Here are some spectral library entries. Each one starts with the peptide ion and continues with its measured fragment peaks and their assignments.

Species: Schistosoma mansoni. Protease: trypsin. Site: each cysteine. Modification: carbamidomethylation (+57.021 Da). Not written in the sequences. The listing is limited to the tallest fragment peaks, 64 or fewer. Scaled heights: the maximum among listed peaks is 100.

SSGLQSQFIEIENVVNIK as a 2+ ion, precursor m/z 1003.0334
138.055(6)
143.118(11)
147.113(20) = y1
153.769(4)
157.061(4) = b2-18
159.092(9)
168.066(5)
170.620(4)
171.113(4)
180.548(3)
190.871(4)
198.087(7)
200.140(6)
200.237(4)
214.082(24) = b3-18
215.139(4)
216.098(9)
228.135(12)
229.082(5)
232.093(10) = b3
238.303(4)
244.093(6)
245.077(19)
276.135(6)
298.107(5)
304.978(4)
317.182(16) = a4
345.178(8) = b4
358.125(9)
359.120(5)
369.792(5)
374.119(12)
374.240(17) = y3
394.921(10)
394.953(20)
453.252(7)
473.310(27) = y4
487.169(32)
502.166(7)
525.255(7)
551.320(12)
552.322(26)
585.289(9)
586.237(28)
587.284(6)
589.197(9)
646.217(13)
686.419(9) = y6
760.256(10)
785.332(42)
816.467(8)
1057.589(31) = y9
1170.673(12) = y10
1317.732(11) = y11
1579.800(100)
Confidence: high, 99%

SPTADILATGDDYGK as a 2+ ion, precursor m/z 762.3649
129.102(3) = y1-18
130.086(2) = y1-17
136.076(3) = imm Y
145.097(1) = internal TA-28
147.113(2) = y1
157.097(11) = a2
159.113(5)
173.092(2) = internal TA
173.128(5)
175.119(5)
181.097(1) = internal PT-18
183.113(3)
185.092(8) = b2
187.108(4) = y2-17
199.108(3) = internal PT
199.142(4)
201.123(9)
202.082(4)
204.134(4) = y2
224.103(2)
242.114(2)
250.119(3)
268.129(6) = b3-18
270.144(2) = internal PTA
274.140(2)
282.181(7)
286.140(4) = b3
288.119(5) = internal TAD
303.178(2)
339.167(4) = b4-18
357.176(2) = b4
367.198(12) = y3
385.172(8) = internal PTAD
389.131(3) = internal TGDD
401.961(1)
436.181(2)
454.194(4) = b5-18
472.204(15) = b5
482.226(5) = y4
557.292(3) = a6
567.278(2) = b6-18
579.276(5)
585.288(5) = b6
597.252(2) = y5
654.275(10) = y6
708.317(6)
733.963(1)
737.309(2) = y7-18
755.321(20) = y7
808.348(3) = y8-18
826.358(28) = y8
837.356(2)
917.387(2)
921.436(3) = y9-18
934.411(100)
939.443(31) = y9
1047.562(2)
1049.436(9)
1052.522(9) = y10
1136.468(13)
1167.550(9) = y11
1223.504(23)
1238.589(4) = y12
1339.631(5) = y13
Confidence: high, 99%

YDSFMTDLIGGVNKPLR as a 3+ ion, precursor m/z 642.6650
136.076(56) = imm Y
147.113(5)
149.023(2)
159.092(3)
173.128(3)
175.119(12) = y1
185.091(3)
187.144(3)
199.180(4)
201.123(7) = internal DL-28
203.118(2)
207.113(16) = internal SF-28
215.139(3)
217.081(4) = internal TD
226.118(6)
229.117(4) = internal DL
233.092(15)
233.164(15)
235.107(8) = internal SF
243.143(2) = internal NK
244.128(3)
251.102(13) = a2
260.197(3)
261.159(3)
272.171(3)
279.096(17) = b2
284.160(3)
288.202(3) = y2
315.166(5)
330.111(4)
330.165(6) = internal TDL
332.125(6)
348.121(16) = b3-18
366.127(4) = b3
368.228(3) = y3-17
385.254(13) = y3
433.213(4)
461.202(3)
467.193(5) = internal SFMT
495.189(3) = b4-18
502.337(6)
513.351(5) = y4
610.374(2) = y5-17
615.417(9)
627.395(11) = y5
706.241(2)
724.394(3)
726.466(2) = y6
762.385(3)
778.482(9)
783.483(11) = y7
823.479(6) = y8-17
840.502(100) = y8
879.532(18)
953.593(43) = y9
982.617(3)
989.584(10)
990.574(7)
1007.588(24)
1066.674(15) = y10
1181.698(15) = y11
1282.750(21) = y12
1370.708(3)
1413.786(8) = y13
Confidence: high, 99%